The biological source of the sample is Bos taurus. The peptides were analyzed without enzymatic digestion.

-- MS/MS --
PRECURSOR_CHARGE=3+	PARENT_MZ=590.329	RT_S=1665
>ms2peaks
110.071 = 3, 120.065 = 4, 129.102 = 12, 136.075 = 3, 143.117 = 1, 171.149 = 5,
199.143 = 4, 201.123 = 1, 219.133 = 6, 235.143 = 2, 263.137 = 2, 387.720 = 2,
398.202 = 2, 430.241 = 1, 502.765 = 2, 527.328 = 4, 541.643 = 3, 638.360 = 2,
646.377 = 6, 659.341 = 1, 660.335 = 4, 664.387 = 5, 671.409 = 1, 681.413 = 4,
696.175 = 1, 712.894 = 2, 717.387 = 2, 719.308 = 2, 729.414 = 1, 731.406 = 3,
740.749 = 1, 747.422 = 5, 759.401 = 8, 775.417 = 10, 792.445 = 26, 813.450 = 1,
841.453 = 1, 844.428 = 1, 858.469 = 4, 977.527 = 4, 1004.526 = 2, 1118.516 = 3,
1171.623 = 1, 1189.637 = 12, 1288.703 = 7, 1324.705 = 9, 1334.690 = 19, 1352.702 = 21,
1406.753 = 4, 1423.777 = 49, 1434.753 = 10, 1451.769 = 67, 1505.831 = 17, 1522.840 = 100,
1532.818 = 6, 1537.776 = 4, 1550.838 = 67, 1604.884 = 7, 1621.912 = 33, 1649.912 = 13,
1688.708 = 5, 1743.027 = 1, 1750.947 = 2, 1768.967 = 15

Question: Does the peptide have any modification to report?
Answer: No, none.

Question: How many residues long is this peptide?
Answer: It has 15 residues.

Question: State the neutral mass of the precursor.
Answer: (m/z − 1.00728) × 3 = 1767.965 Da.

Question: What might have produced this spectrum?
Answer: ERLKHQPDGKYVVVT
Assignment confidence: 0.99

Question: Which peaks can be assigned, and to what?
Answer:
* 110.071 = immonium H
* 120.065 = y1
* 136.075 = immonium Y
* 171.149 = int(VV-CO)
* 199.143 = int(VV)
* 201.123 = y2-H2O
* 219.133 = y2
* 235.143 = int(YV-CO)
* 263.137 = int(YV)
* 387.720 = b6-H2O^2+
* 398.202 = int(PDGK)
* 502.765 = b8^2+
* 527.328 = b4
* 646.377 = b5-H2O
* 660.335 = int(PDGKYV)
* 664.387 = b5
* 717.387 = b12-H2O^2+
* 775.417 = b6-NH3
* 792.445 = b6
* 977.527 = y9
* 1004.526 = b8
* 1171.623 = b10-H2O
* 1189.637 = b10
* 1324.705 = a11
* 1334.690 = b11-H2O
* 1352.702 = b11
* 1423.777 = a12
* 1434.753 = b12-NH3
* 1451.769 = b12
* 1522.840 = a13
* 1532.818 = b13-H2O
* 1550.838 = b13
* 1621.912 = y14-H2O
* 1649.912 = b14
* 1768.967 = p